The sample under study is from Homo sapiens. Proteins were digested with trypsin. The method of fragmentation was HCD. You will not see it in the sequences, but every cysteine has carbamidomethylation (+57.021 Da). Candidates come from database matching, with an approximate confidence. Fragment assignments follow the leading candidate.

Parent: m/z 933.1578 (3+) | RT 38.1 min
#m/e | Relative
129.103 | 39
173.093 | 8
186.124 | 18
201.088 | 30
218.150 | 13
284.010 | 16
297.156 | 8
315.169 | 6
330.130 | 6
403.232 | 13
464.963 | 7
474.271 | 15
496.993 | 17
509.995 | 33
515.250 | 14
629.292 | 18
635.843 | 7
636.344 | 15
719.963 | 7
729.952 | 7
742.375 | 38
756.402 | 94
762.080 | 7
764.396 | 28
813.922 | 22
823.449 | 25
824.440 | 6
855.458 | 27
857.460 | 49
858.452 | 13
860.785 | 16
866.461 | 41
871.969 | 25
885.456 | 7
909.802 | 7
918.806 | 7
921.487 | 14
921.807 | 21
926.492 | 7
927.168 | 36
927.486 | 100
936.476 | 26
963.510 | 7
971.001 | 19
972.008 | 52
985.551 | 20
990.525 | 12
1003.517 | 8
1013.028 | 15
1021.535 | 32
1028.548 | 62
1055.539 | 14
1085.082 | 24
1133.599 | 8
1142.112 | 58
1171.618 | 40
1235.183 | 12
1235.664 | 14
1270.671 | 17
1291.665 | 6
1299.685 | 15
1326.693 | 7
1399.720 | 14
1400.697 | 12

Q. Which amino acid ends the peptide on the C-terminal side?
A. K (lysine).

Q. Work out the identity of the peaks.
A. {"218.150": "y2 +AK", "403.232": "y4 +GQ", "474.271": "y5 +A", "756.402": "y8 +PGQ", "857.460": "y9 +T", "985.551": "y10 +K", "1171.618": "y12 +GE", "1270.671": "y13 +V", "635.843": "y13^2+", "1399.720": "y14 +E", "871.969": "y17^2+ +SQK", "936.476": "y18^2+ +E", "972.008": "y19^2+ +A", "1028.548": "y20^2+ +L", "1085.082": "y21^2+ +I", "1142.112": "y22^2+ +N", "823.449": "y24^3+ +GK", "866.461": "y25^3+ +E", "201.088": "b2 +AE", "330.130": "b3 +E", "515.250": "b5 +GK", "629.292": "b6 +N", "742.375": "b7 +I", "855.458": "b8 +L", "926.492": "b9 +A", "1055.539": "b10 +E", "764.396": "b14^2+", "813.922": "b15^2+ +V", "971.001": "b18^2+ +GEK", "1021.535": "b19^2+ +T", "129.103": "y1-H2O", "1133.599": "y22-NH3^2+", "1013.028": "b19-NH3^2+", "173.093": "a2", "927.486": "parent-NH3^3+", "186.124": "int(GK)", "297.156": "int(EGK-H2O)", "315.169": "int(EGK)"}

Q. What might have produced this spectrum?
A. AEEGKNILAESQKEVGEKTPGQAGQAK (very strong, 99%)